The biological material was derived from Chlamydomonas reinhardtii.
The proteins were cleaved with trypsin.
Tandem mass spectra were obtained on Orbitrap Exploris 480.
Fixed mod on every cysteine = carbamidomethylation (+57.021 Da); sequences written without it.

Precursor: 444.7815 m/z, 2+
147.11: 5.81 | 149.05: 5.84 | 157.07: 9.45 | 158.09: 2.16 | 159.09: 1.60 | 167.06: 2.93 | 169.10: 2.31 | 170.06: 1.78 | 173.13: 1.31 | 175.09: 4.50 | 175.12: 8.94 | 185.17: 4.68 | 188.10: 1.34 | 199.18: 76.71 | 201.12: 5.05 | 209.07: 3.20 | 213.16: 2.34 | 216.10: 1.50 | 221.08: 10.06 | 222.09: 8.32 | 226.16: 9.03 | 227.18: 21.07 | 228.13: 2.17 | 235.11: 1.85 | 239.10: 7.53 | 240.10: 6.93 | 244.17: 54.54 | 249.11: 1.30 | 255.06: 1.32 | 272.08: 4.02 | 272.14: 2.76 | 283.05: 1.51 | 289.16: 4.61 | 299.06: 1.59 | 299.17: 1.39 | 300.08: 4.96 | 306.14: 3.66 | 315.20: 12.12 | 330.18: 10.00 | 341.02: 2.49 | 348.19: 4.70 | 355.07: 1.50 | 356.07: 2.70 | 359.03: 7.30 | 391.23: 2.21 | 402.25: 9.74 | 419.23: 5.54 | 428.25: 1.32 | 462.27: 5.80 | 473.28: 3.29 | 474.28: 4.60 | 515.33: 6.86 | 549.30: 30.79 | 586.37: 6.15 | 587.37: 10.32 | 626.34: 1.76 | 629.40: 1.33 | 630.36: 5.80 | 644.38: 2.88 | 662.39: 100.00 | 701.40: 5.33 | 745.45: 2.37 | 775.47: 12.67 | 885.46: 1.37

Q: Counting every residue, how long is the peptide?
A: 8 amino acid residues.

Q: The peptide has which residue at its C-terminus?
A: Lysine, symbol K.

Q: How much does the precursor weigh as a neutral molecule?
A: 887.548 Da [(m/z − 1.00728) × 2].

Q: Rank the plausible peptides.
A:
* LIISFAPK | almost certain, 99%

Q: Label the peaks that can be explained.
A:
- 147.11: y1
- 244.17: y2
- 315.20: y3
- 462.27: y4
- 549.30: y5
- 662.39: y6
- 775.47: y7
- 227.18: b2
- 226.16: y2-H2O
- 644.38: y6-H2O
- 199.18: a2
- 169.10: int. AP
- 173.13: int. IS-CO
- 201.12: int. IS
- 235.11: int. SF
- 306.14: int. SFA
- 330.18: int. ISF-H2O
- 348.19: int. ISF
- 419.23: int. ISFA

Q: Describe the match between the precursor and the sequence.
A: The calculated m/z is 444.7813, so the error is +0.5 ppm.

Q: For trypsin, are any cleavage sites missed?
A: None were missed.

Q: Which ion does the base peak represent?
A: m/z 662.39, ion y6, the last 6 residues (ISFAPK), charge 1+.